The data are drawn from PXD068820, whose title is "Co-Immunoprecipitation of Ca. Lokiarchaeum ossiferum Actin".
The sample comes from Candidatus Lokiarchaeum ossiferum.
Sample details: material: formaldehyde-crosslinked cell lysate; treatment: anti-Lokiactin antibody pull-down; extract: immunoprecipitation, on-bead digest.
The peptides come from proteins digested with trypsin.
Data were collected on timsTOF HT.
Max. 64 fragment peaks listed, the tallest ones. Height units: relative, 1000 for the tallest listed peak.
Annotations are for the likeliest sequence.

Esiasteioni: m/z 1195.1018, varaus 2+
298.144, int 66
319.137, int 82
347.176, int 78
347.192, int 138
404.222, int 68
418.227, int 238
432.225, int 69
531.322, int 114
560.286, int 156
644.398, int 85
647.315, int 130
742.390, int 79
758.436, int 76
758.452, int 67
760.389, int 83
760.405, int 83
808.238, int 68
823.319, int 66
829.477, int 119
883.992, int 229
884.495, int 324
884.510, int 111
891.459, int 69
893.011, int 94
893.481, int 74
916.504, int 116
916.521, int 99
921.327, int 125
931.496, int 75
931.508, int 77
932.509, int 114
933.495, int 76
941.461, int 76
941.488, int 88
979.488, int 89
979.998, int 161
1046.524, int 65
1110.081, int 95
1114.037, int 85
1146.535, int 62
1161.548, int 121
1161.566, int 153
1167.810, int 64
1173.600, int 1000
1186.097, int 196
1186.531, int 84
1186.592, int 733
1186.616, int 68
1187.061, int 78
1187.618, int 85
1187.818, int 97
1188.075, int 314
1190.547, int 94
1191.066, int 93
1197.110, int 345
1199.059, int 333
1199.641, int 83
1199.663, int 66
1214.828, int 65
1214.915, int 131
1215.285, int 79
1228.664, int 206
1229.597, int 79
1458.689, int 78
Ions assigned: 347.192 y3 +EAK, 418.227 y4 +A, 531.322 y5 +L, 644.398 y6 +L, 758.436 y7 +N, 829.477 y8 +A, 916.504 y9 +S, 1228.664 y12 +PSQ, 1458.689 y14 +DD, 979.488 y18 2+, 319.137 b3 +NGF, 432.225 b4 +I, 560.286 b5 +Q, 647.315 b6 +S, 760.405 b7 +L, 931.496 b8 +K(+43.01), 1046.524 b9 +D, 1161.548 b10 +D, 742.390 b7-H2O, 1186.097 parent-H2O 2+, 1186.592 parent-NH3 2+, 979.998 y18 2+ isotope
Match: NGFIQSLK(+43.01)DDPSQSANLLAEAK
Estimated confidence: fairly high
Not ruled out: none
PTMs: carbamylation on K8
Error: -1.3 ppm
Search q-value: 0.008
Organism: Staphylococcus aureus